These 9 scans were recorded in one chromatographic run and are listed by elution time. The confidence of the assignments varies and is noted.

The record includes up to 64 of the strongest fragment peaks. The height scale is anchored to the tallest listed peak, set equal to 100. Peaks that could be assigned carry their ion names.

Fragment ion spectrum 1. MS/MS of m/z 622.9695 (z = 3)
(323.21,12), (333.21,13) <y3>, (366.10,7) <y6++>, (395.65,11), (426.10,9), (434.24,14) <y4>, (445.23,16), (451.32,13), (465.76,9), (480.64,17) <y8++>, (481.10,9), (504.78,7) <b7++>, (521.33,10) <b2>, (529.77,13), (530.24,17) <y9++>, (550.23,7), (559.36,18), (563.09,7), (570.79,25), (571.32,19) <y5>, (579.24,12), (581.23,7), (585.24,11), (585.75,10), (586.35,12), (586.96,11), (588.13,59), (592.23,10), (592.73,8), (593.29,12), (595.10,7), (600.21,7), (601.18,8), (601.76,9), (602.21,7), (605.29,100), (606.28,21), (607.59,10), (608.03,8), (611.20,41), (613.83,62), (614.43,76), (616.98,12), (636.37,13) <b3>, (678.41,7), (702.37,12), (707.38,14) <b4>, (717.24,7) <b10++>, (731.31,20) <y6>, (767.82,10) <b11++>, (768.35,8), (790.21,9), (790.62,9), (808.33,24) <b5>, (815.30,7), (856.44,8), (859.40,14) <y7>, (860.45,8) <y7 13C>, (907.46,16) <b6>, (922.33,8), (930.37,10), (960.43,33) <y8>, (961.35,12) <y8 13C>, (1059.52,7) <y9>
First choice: (+304.21)-SEN(+0.98)ATVTQC(+57.02)HTGTR (0.98)
Mass error: +0.2 ppm
Intensity explained: 27%

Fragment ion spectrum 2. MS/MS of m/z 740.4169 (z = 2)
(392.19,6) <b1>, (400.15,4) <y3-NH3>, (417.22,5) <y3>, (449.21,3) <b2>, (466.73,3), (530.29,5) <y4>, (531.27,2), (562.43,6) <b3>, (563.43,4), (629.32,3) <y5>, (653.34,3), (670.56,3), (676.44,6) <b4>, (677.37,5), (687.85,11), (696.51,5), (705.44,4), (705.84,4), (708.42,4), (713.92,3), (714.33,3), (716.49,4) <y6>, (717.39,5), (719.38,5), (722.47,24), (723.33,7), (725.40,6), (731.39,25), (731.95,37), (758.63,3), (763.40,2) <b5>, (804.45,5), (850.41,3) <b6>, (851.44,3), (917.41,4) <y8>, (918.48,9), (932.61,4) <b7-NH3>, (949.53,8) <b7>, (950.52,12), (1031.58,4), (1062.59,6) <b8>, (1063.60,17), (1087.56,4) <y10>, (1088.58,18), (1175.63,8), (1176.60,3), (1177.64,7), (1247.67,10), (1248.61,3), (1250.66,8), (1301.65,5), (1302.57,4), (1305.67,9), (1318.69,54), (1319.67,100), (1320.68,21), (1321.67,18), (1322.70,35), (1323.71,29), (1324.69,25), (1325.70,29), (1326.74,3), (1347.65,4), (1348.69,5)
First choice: (+304.21)-SGLNSSVINQR picked at isotope +1 (0.90)
Intensity explained: 11%

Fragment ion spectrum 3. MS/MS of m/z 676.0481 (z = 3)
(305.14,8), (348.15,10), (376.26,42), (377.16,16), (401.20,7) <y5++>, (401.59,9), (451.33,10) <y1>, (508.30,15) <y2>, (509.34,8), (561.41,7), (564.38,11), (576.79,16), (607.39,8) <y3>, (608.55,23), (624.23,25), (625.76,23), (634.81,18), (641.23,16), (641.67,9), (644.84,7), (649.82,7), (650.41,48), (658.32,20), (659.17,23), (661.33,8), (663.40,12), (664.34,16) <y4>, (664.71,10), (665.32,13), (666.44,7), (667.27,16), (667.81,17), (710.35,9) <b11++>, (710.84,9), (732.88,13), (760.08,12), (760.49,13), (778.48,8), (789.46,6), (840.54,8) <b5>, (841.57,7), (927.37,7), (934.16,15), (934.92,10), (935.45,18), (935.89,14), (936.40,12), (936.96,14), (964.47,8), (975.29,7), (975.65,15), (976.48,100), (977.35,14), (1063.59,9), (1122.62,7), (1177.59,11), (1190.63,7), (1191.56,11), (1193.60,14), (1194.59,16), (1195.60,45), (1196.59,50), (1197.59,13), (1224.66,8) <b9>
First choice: (+304.21)-TATVYPSAEHGVGK(+304.21) picked at isotope +1 (0.65) / another sequence or form (0.35)

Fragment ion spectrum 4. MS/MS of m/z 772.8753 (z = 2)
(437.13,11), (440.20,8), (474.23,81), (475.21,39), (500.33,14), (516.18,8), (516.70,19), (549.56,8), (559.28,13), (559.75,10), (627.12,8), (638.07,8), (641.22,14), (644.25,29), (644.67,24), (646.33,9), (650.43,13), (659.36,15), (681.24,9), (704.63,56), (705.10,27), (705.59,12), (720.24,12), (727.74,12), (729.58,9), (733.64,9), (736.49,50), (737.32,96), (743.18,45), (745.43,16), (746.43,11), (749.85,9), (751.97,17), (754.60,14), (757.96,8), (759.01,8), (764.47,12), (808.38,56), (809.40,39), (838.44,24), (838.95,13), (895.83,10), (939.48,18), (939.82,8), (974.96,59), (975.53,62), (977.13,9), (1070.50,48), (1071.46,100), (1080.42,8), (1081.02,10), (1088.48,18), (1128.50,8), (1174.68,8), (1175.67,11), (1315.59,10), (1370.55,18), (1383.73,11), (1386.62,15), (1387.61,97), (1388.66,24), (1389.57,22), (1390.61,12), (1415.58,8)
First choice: none found

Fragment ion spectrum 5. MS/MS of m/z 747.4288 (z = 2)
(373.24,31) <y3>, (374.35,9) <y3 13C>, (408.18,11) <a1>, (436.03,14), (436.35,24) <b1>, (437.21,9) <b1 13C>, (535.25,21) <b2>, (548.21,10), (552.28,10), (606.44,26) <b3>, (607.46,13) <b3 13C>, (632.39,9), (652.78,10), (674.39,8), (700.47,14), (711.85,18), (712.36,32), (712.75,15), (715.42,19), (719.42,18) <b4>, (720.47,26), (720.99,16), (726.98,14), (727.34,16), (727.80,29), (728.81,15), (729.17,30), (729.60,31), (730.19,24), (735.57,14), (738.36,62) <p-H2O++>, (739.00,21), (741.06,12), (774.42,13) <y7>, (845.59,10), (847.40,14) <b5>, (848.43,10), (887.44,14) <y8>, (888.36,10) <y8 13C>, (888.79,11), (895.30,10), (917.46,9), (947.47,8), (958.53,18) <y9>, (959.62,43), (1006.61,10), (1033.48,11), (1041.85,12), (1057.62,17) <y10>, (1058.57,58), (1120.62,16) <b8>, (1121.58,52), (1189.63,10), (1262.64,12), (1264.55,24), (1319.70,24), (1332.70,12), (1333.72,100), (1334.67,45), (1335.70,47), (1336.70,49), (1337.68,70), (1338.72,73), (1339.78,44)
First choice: (+304.21)-MVALQGTDVVR picked at isotope +1 (0.98)
Intensity explained: 22%

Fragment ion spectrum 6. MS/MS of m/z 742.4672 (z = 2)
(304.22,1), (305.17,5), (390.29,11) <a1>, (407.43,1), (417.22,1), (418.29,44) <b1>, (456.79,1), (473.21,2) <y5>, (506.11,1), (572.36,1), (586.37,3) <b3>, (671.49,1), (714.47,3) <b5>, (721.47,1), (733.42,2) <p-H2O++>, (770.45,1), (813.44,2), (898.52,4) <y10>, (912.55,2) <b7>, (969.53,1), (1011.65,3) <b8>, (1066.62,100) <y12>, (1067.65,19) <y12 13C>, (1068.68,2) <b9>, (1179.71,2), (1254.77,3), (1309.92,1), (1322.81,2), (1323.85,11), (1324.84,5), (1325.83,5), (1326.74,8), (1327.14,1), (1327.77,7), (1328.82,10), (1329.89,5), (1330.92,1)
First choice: (+304.21)-LPAGAVVVGIGAR (0.99)
Mass error: -0.6 ppm
Intensity explained: 71%

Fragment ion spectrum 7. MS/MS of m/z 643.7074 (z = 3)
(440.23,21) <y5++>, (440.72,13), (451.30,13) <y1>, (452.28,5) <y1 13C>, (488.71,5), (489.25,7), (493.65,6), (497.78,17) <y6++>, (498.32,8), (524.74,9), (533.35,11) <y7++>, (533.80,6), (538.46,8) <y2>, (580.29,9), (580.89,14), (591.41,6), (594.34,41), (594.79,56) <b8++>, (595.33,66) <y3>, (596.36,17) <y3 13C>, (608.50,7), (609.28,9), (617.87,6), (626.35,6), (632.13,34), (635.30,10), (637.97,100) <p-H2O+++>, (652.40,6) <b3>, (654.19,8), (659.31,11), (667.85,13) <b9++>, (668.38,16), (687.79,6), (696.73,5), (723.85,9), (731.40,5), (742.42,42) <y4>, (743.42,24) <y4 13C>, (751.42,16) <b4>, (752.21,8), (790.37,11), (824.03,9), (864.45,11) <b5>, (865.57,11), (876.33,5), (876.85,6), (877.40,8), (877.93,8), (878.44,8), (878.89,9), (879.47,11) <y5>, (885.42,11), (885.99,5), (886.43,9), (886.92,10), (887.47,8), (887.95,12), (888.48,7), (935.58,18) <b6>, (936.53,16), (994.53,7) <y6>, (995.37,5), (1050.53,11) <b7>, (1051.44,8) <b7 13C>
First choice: (+304.21)-TVFVIAN(+0.98)HFGSK(+304.21) (0.99)
Mass error: -0.7 ppm
Intensity explained: 53%

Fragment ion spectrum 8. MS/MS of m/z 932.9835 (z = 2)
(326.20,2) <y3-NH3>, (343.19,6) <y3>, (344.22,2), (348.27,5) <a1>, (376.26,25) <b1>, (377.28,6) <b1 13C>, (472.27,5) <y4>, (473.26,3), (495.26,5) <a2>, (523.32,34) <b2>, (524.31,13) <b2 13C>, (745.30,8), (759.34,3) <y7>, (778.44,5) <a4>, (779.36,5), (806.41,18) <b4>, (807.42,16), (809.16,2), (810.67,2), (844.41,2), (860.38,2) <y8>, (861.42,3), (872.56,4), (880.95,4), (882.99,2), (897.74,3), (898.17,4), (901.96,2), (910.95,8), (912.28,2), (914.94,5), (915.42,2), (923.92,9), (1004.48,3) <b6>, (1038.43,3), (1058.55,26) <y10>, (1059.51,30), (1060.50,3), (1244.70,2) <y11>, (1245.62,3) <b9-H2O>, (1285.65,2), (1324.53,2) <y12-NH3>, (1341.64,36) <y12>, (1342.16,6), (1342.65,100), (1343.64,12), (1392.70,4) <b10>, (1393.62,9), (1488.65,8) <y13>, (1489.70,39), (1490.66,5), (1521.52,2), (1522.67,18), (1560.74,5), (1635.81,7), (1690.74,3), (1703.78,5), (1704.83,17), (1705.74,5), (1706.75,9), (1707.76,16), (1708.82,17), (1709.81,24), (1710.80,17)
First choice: (+304.21)-AFPWPTTGTEEPAR picked at isotope +1 (0.99)
Intensity explained: 32%

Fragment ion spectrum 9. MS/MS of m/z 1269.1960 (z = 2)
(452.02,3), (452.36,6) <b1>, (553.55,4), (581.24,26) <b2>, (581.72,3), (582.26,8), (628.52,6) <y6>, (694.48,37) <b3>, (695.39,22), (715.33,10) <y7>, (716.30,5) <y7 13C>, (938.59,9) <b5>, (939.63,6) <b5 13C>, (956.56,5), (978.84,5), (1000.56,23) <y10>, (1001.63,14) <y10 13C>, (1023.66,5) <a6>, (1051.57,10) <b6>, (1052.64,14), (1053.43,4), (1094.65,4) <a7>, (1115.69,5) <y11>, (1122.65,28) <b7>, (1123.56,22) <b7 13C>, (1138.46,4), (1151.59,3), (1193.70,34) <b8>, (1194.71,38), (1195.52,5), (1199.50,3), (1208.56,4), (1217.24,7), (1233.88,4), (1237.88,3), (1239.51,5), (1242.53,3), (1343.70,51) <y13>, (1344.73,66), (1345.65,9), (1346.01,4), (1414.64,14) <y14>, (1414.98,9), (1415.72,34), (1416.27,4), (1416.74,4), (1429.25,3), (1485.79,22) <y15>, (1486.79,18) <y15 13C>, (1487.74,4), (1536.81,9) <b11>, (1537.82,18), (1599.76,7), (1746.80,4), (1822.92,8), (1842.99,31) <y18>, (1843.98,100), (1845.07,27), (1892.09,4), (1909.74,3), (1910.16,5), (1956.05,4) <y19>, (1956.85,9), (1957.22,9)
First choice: (+304.21)-FELPFLAAPMDSVVSPATAIR picked at isotope +1 (0.99)
Intensity explained: 45%

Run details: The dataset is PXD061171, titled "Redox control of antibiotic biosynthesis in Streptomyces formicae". Taxonomy: Streptomyces formicae. Conditions of this sample: material: whole-cell biomass; medium: SFM agar; time: 5 days growth. Proteins were cut into peptides with trypsin. The mass spectrometer used was Orbitrap Eclipse, with CID as the fragmentation method. Fragment m/z values are accurate only to about 0.5.